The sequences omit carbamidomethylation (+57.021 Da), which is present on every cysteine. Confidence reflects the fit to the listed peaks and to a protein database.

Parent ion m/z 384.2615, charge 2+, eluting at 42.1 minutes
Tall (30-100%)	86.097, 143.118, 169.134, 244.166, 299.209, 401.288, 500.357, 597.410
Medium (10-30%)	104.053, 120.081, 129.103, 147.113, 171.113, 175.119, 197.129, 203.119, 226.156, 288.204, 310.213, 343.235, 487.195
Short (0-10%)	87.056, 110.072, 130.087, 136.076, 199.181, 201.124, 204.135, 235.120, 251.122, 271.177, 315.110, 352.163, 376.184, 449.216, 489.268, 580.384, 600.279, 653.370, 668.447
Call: VAPVLIR
Probability correct: 99%
PTMs: none; Molecular formula: C36H66N10O8; Calculated mass: 766.5065 Da; Precursor error: +2.5 ppm; Share of listed intensity explained: 70%; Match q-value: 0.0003; Order taken from the database: none
What each peak is:
86.097: imm. L/I
143.118: a2
169.134: internal PV-CO
171.113: b2
175.119: y1
197.129: internal PV
271.177: y2-NH3
288.204: y2
299.209: y5(2+)
310.213: internal PVL
401.288: y3
500.357: y4
580.384: y5-NH3
597.410: y5
668.447: y6

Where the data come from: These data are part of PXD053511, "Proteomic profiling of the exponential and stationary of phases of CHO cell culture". Sample organism: Cricetulus griseus. Sample details: strain: CHO-K1GS (non-antibody producing); material: cell pellet; medium: CD FortiCHO with 4 mM L-glutamine; treatment: cycloheximide before harvest; dose: 100 µg/ml for 5 min; time: 96 h (exponential phase). The proteins were cleaved with trypsin. Measured on Orbitrap Eclipse (HCD).